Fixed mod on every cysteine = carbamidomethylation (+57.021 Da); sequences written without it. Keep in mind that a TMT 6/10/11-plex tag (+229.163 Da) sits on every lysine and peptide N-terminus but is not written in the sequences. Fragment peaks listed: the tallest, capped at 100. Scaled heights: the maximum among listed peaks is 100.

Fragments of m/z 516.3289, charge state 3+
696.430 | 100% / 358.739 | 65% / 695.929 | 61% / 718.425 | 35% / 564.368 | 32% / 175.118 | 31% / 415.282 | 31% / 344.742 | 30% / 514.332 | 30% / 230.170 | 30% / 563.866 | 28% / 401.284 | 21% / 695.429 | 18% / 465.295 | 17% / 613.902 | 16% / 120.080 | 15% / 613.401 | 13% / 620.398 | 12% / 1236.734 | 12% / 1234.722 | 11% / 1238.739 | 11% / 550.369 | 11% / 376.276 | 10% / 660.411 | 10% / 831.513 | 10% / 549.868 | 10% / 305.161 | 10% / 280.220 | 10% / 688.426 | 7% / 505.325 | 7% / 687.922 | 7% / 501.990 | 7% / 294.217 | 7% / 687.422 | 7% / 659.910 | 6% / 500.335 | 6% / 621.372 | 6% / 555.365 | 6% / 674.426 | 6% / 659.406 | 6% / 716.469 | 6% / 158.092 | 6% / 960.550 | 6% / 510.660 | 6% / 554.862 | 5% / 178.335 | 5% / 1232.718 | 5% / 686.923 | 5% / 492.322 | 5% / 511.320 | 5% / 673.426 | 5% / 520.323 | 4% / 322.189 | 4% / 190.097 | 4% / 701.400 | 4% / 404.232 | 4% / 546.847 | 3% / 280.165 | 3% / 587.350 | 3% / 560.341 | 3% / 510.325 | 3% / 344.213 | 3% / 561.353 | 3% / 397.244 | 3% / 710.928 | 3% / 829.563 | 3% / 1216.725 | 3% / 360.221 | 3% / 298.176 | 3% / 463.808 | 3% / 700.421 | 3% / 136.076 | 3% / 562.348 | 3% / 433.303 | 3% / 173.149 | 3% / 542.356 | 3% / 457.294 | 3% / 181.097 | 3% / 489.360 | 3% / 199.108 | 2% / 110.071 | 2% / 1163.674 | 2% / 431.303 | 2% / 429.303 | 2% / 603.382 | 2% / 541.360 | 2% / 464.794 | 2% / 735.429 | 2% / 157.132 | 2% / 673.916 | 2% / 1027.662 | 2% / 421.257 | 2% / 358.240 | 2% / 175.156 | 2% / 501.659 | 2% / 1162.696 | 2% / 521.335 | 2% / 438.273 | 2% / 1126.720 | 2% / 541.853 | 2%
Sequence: KELPTVVFR
Conf.: 99%
Modifications: only the fixed ones
Elemental formula: C67[13C]8H125N15[15N]2O17
Precursor error: +0.0 ppm
From protein: Guanine nucleotide-binding protein-like 3 (GNL3, Q9BVP2)
Organism: Homo sapiens
Order not fixed by the main ion series: none
Peaks accounted for:
- 175.118: y(1)
- 322.189: y(2)
- 421.257: y(3)
- 520.323: y(4)
- 621.372: y(5)
- 718.425: y(6)
- 831.513: y(7)
- 960.550: y(8)
- 294.217: b(1)^2
- 716.469: b(2)
- 358.739: b(2)^2
- 829.563: b(3)
- 415.282: b(3)^2
- 463.808: b(4)^2
- 1027.662: b(5)
- 514.332: b(5)^2
- 1126.720: b(6)
- 563.866: b(6)^2
- 613.401: b(7)^2
- 158.092: y(1)-NH3
- 305.161: y(2)-NH3
- 404.232: y(3)-NH3
- 700.421: y(6)-H2O
- 701.400: y(6)-NH3
- 505.325: b(5)-H2O^2
- 554.862: b(6)-H2O^2
- 510.325: prec-H2O^3
- 510.660: prec-NH3^3
- 280.165: internal-PTV-H2O
- 298.176: internal-PTV
- 397.244: internal-PTVV
- 120.080: imm F
- 230.170: tag ion
- 555.365: b(6)-H2O^2 iso1
- 564.368: b(6)^2 iso1
- 613.902: b(7)^2 iso1

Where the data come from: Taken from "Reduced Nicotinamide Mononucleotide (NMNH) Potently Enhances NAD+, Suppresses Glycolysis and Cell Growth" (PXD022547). Species of origin: Homo sapiens. Recorded for this sample: material: cultured cells. The peptides come from proteins digested with trypsin. The mass spectrometer used was Orbitrap Fusion Lumos, with HCD as the fragmentation method.